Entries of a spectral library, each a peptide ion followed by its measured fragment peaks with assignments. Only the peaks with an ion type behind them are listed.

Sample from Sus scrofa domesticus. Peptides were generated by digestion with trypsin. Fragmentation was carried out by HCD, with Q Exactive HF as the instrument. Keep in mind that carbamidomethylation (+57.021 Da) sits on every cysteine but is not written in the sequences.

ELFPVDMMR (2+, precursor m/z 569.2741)
(120.081 100) (imm. F)
(175.119 23) (y1)
(215.139 43) (a2)
(243.134 26) (b2)
(374.677 14) (y6++)
(437.201 12) (y3)
(552.223 23) (y4)
(651.299 13) (y5)
(748.349 68) (y6)
Conf.: confident